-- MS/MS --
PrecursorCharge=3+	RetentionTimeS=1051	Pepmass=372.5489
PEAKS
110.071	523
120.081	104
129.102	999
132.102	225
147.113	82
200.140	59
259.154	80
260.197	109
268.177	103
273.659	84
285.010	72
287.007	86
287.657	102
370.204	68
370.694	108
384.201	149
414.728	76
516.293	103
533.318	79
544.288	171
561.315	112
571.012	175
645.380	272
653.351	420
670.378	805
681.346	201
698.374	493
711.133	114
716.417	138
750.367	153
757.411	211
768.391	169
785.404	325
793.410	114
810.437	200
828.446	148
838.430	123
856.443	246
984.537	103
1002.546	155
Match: KRFEHSAKL [secure]
PTMs: none; Elemental formula: C50H82N16O13; Calculated mass: 1114.6247 Da; Error: +0.1 ppm; Share of listed intensity explained: 52%; Cleavages seen: 5 of 8; Order taken from the database: K1-E4
Fragment assignments:
ion	m/z
imm. H	110.071
imm. F	120.081
y1	132.102
y2	260.197
b2-NH3	268.177
b6-H2O^2	384.201
a4	533.318
b4-NH3	544.288
b4	561.315
a5	670.378
b5-NH3	681.346
b5	698.374
a6	757.411
b6	785.404
a7	828.446
b7-H2O	838.430
b7	856.443
b8	984.537

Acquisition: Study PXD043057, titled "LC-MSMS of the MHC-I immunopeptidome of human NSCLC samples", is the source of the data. Source organism: Homo sapiens. Conditions of this sample: material: lung tumor tissue; clinical group: non-small cell lung carcinoma; extract: MHC class I immunoprecipitation (W6/32), eluted peptides. A protease was not used on the sample before the peptides were measured. Spectrometer: orbitrap.